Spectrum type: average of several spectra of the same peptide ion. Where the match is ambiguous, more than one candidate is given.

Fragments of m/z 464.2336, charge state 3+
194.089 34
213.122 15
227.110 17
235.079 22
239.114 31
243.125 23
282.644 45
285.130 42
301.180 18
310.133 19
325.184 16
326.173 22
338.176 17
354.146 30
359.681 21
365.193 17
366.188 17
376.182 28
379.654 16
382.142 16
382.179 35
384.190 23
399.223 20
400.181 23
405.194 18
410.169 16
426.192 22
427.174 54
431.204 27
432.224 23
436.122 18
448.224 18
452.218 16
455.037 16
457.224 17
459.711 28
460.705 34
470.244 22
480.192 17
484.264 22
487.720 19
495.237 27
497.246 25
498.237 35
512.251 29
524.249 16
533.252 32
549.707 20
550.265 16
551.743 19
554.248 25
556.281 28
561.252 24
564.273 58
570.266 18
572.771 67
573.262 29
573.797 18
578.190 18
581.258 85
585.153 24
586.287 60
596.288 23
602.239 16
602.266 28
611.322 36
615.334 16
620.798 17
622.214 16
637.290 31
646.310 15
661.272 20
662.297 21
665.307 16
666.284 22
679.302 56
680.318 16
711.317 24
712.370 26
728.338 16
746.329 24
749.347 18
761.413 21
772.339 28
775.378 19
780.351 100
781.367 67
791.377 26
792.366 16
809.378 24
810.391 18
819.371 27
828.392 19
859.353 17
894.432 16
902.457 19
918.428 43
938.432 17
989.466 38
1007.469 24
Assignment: VFHNITDTHVAH
Confidence: 99%
Elemental formula: C62H91N19O18; Theoretical neutral mass: 1389.6789 Da; Matched intensity: 38%; Bond coverage: 9 of 11; Residues the ladder does not order: T8-H9, A11-H12
Labelled peaks: 227.110 = y2+, 326.173 = y3+, 564.273 = y5+, 282.644 = y5++, 679.302 = y6+, 780.351 = y7+, 1007.469 = y9+, 572.771 = y10++, 382.179 = y10+++, 646.310 = y11++, 431.204 = y11+++, 384.190 = b3+, 498.237 = b4+, 611.322 = b5+, 712.370 = b6+, 533.252 = b9++, 989.466 = y9-H2O+, 495.237 = y9-H2O++, 637.290 = y11-H2O++, 366.188 = b3-H2O+, 809.378 = b7-H2O+, 405.194 = b7-H2O++, 524.249 = b9-H2O++, 470.244 = a4+, 338.176 = int. THV, 365.193 = int. HNI, 512.251 = int. FHNI, 573.262 = y10++ isotope, 781.367 = y7+ isotope, 810.391 = b7-H2O+ isotope

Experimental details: Species sampled: Zea mays. Fragmented using CID.